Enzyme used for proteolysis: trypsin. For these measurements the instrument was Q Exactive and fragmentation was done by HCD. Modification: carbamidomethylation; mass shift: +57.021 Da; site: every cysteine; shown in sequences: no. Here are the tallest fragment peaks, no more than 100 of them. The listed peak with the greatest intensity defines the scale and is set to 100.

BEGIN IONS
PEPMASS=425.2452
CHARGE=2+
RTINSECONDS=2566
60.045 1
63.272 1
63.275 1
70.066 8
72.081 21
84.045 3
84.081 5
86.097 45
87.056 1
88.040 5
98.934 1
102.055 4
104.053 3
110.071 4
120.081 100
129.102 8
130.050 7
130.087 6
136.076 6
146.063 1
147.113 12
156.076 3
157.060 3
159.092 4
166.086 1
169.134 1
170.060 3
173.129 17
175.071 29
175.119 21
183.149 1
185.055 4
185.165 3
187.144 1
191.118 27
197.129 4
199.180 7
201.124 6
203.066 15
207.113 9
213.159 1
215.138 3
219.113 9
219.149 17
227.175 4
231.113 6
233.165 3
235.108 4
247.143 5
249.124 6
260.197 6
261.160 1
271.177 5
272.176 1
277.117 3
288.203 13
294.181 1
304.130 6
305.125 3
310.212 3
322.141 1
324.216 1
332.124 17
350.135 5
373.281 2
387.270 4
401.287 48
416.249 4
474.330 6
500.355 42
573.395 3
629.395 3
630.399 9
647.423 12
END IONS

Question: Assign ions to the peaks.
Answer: 120.081 [immonium F] | 401.287 [y3] | 86.097 [immonium L/I] | 500.355 [y4] | 175.071 [a2] | 72.081 [immonium V] | 175.119 [y1] | 219.149 [int(FV-CO)] | 332.124 [b3-H2O] | 203.066 [b2] | 288.203 [y2] | 647.423 [y5] | 630.399 [y5-NH3] | 207.113 [int(SF-CO)] | 199.180 [int(II-CO)] | 271.177 [y2-NH3] | 350.135 [b3] | 88.040 [a1] | 247.143 [int(FV)] | 235.108 [int(SF)] | 185.055 [b2-H2O] | 227.175 [int(II)] | 185.165 [int(VI-CO)] | 213.159 [int(VI)] | 322.141 [a3] | 324.216 [y5^2+] | 60.045 [immonium S]

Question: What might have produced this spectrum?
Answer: DSFVIIR
How sure: 0.99
Could also be: none

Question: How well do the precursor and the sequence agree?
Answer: Against the calculated m/z of 425.2451, the error is +0.3 ppm.

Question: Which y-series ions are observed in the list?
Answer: y1, y2, y3, y4 and y5.

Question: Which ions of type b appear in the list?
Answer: b2 and b3.